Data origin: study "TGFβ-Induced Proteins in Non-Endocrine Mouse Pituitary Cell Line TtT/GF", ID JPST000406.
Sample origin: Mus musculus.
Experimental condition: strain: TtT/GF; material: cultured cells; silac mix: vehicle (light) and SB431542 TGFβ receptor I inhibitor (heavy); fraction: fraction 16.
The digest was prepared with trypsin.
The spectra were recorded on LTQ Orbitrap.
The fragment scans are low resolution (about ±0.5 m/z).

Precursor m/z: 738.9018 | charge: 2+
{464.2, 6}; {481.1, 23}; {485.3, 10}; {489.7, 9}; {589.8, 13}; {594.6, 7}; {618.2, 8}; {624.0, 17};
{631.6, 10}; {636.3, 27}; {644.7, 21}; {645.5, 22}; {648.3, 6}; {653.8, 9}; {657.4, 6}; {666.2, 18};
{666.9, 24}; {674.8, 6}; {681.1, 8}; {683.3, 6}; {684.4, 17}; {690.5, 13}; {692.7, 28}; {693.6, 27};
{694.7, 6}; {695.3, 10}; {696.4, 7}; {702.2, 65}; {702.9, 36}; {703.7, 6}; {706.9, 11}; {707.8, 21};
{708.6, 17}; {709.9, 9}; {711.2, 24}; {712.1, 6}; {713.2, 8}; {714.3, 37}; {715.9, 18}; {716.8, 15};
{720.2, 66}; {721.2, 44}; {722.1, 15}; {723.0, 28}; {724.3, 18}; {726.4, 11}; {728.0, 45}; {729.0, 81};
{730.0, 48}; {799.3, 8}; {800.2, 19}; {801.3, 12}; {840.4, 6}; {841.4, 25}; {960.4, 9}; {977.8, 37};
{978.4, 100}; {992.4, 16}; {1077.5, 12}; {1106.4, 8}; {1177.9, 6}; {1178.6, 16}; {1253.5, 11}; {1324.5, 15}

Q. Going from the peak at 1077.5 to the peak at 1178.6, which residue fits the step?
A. Here the gap is 101.1, a match for threonine (T) with its residue mass of 101.0.

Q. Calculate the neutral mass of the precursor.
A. 1475.789 Da, found by subtracting 1.00728 from the m/z and multiplying the difference by 2.

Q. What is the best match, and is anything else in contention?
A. GLQTVHINENFAK[+6.0201] (prob. 99%)

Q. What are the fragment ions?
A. y8 = 978.4; y6 = 728.0; b6 = 636.3; y7 = 841.4; y6-NH3 = 711.2; b5-H2O = 481.1; y10 = 1178.6; b9 = 992.4; b12 = 1324.5; y10^2 = 589.8; y9 = 1077.5; b11 = 1253.5; y4 = 485.3; y8^2 = 489.7; y11^2 or b12-H2O^2 = 653.8; y8-H2O = 960.4; b10 = 1106.4; b6-H2O = 618.2; y6-NH3 iso1 = 712.1